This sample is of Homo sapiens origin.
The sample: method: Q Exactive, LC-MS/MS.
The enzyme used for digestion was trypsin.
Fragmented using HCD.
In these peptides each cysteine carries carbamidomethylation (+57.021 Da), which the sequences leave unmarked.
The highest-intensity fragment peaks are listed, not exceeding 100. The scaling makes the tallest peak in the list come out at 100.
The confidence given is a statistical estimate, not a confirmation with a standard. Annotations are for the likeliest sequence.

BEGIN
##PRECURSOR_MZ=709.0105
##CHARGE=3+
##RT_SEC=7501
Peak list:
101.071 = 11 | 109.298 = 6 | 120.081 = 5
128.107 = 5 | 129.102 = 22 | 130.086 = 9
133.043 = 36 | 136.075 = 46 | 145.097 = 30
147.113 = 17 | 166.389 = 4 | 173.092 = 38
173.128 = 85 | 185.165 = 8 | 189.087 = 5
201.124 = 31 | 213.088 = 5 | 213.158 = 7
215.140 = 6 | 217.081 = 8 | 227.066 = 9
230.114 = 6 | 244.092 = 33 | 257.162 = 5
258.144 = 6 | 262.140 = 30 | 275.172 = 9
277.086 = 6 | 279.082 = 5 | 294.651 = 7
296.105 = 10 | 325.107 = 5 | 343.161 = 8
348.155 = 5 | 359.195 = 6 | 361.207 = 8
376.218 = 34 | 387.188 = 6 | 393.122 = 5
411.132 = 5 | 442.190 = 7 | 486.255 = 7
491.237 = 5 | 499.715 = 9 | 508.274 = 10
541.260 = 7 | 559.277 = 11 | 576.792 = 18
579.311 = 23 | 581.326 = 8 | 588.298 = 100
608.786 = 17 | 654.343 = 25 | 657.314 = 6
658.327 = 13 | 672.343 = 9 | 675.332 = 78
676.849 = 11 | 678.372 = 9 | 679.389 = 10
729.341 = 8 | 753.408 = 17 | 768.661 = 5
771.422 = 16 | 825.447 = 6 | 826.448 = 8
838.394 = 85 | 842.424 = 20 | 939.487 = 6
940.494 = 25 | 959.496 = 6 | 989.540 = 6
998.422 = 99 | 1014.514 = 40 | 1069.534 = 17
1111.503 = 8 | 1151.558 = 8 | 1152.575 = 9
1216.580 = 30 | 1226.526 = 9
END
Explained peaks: y1 (147.113); y2 (275.172); y3 (376.218); y4 (491.237); y5 (588.298); y5++ (294.651); y6 (675.332); y7 (838.394); y8 (998.422); y8++ (499.715); y9 (1111.503); y10 (1226.526); b2 (173.092); b6 (559.277); b8 (771.422); b10 (1014.514); y1-H2O (129.102); y1-NH3 (130.086); y2-H2O (257.162); y2-NH3 (258.144); y3-NH3 (359.195); y6-H2O (657.314); b6-H2O (541.260); b7-H2O (654.343); b8-H2O (753.408); a2 (145.097); LV-CO internal (185.165); N[+0.9840]T-CO internal (189.087); PD internal (213.088); LV internal (213.158); TL internal (215.140); N[+0.9840]T internal (217.081); TQ internal (230.114); QD internal (244.092); VQD internal (343.161); YSP internal (348.155); IGN[+0.9840]T internal (387.188); CYS-H2O internal (393.122); CYS internal (411.132); PDTQ internal (442.190); imm(Q) (101.071); imm(C(cam)) (133.043); imm(Y) (136.075)
Ranking:
1. TAIGN[+0.9840]TLVQDICYSPDTQK [very strong]
Modifications: deamidation on N5 | Molecular formula: C90H145N23O34S | Monoisotopic mass: 2124.0045 Da | Mass error: +2.4 ppm | Intensity explained: 64% | Cleavages seen: 13 of 18 | Organism: Homo sapiens | Precursor neutral mass: 2124.010 Da